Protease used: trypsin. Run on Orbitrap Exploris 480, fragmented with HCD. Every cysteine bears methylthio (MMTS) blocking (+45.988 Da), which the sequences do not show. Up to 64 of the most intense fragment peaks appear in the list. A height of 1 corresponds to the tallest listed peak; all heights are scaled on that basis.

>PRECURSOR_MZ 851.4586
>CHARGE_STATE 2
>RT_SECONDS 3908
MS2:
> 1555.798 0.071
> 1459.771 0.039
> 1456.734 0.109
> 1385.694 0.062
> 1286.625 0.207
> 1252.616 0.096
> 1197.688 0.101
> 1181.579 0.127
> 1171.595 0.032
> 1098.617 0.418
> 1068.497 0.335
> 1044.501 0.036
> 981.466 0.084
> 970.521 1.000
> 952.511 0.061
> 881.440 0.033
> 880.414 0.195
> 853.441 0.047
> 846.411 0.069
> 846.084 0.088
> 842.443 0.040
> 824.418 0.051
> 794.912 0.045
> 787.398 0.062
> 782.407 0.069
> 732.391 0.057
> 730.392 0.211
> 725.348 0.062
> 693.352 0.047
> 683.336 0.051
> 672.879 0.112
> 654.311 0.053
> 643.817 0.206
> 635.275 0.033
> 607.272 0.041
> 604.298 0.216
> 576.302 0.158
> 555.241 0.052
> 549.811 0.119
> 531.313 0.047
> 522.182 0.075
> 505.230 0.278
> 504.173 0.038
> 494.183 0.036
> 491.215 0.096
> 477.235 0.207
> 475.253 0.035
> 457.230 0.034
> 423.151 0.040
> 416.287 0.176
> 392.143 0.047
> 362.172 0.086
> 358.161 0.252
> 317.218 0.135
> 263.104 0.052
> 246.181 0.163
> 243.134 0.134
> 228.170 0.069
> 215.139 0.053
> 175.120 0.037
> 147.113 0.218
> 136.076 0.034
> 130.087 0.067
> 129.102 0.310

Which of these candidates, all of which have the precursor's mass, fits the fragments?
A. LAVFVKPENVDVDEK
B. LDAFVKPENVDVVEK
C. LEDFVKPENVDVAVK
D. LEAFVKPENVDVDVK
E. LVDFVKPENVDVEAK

Answer: C
Totals of matched b and y ions: 4 for A, 3 for B, 25 for C, 8 for D and 4 for E.

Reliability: near certain, 99%
Fragment ions: {"129.102": "y1-H2O", "130.087": "y1-NH3", "147.113": "y1", "215.139": "a2", "228.170": "y2-H2O", "243.134": "b2", "246.181": "y2", "263.104": "internal DF", "317.218": "y3", "358.161": "b3", "362.172": "internal DFV", "392.143": "internal EDF", "416.287": "y4", "477.235": "a4", "491.215": "internal EDFV", "505.230": "b4", "531.313": "y5", "549.811": "y10 2+", "555.241": "internal PENVD", "576.302": "a5", "604.298": "b5", "643.817": "b11 2+", "654.311": "internal PENVDV", "672.879": "y12 2+", "693.352": "b12 2+", "730.392": "y13 2+", "732.391": "b6", "794.912": "y14 2+", "842.443": "p-H2O 2+", "952.511": "y9-H2O", "970.521": "y9", "1098.617": "y10", "1171.595": "b10", "1197.688": "y11", "1286.625": "b11", "1385.694": "b12", "1456.734": "b13", "1459.771": "y13", "1555.798": "b14"}